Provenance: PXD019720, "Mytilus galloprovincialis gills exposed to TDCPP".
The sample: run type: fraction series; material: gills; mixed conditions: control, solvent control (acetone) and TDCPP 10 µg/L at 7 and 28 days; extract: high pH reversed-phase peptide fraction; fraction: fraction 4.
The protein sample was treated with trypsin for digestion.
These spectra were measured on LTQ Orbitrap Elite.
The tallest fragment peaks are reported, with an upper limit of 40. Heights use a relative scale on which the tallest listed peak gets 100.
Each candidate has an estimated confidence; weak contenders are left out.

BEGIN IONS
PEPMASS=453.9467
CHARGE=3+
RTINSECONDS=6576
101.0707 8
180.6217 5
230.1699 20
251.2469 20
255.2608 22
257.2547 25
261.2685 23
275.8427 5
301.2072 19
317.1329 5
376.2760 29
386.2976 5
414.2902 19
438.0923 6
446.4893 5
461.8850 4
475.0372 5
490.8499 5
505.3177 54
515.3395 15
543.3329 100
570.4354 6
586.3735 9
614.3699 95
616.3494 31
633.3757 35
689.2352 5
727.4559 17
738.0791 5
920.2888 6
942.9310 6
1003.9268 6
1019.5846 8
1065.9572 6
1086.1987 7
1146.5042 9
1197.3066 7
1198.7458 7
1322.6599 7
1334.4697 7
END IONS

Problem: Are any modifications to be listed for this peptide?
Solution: Yes; a TMT 6/10/11-plex tag on the N-terminus and a TMT 6/10/11-plex tag on K8.

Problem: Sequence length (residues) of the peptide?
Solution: 8 amino acid residues.

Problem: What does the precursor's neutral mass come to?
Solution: Taking the proton mass 1.00728 off the m/z and then multiplying by 3 gives 1358.818 Da.

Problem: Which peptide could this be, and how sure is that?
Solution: [+229.1629]-ALEALQEK[+229.1629]
How sure: firm, 99%

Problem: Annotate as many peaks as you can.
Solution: 376.2760 is y1, 505.3177 is y2, 633.3757 is y3, 301.2072 is b1, 414.2902 is b2, 543.3329 is b3, 614.3699 is b4, 727.4559 is b5, 616.3494 is y3-NH3, 386.2976 is a2, 515.3395 is a3, 586.3735 is a4, 101.0707 is imm Q, 230.1699 is tag ion

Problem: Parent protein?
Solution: K Homology domain-containing protein (MGAL_10B007732, A0A8B6CAW3), residues 1028 to 1035 (shared; other genes: 1).

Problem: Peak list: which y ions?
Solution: y1, y2 and y3.